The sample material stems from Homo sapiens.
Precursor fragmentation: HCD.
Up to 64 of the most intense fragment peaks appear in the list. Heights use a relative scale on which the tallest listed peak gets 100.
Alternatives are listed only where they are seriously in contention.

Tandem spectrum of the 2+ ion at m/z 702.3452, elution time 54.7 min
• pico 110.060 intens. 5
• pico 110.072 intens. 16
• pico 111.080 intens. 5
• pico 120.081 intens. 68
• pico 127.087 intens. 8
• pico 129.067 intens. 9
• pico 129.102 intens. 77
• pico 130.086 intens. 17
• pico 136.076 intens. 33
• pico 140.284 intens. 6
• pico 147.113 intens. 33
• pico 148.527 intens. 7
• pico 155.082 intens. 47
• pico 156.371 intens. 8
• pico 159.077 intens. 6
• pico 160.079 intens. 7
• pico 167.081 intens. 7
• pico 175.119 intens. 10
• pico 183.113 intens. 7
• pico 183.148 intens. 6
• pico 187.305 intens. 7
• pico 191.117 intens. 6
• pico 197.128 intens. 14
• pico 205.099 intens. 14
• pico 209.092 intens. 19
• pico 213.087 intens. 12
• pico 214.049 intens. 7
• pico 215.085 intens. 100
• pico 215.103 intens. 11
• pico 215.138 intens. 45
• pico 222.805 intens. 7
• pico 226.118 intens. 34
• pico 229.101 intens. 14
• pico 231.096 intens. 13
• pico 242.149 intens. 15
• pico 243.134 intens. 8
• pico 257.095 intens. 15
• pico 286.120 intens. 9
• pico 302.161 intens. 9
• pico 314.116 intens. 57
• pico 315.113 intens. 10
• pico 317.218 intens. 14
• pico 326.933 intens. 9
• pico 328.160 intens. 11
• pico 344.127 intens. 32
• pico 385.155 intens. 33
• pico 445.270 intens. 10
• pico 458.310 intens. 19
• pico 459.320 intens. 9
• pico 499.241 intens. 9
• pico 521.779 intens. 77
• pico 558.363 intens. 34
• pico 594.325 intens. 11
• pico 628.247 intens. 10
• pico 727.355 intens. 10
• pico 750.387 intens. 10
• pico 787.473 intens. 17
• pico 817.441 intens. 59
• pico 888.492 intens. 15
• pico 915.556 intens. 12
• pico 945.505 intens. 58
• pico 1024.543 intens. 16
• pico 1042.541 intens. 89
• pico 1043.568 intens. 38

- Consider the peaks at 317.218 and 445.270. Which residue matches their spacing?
  The spacing comes out at 128.052. That corresponds to glutamine (Q), residue mass 128.059.

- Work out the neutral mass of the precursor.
  Multiplying (m/z − 1.00728) by 2 gives a neutral mass of 1402.676 Da.

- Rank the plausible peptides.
  MTEPGAGSDLQGIK (prob. 0.99)

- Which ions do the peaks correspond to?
  127.087: int PG-CO; 129.067: int GA; 129.102: y1-H2O; 130.086: y1-NH3; 147.113: y1; 155.082: int PG; 205.099: a2; 213.087: int TE-H2O; 215.085: b2-H2O; 226.118: int PGA; 231.096: int TE; 242.149: int LQ; 317.218: y3; 344.127: b3-H2O; 445.270: y4; 521.779: y11++; 558.363: y5; 817.441: y8; 888.492: y9; 945.505: y10; 1024.543: y11-H2O; 1042.541: y11

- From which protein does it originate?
  Long-chain specific acyl-CoA dehydrogenase, mitochondrial (ACADL, P28330), residues 172 to 185.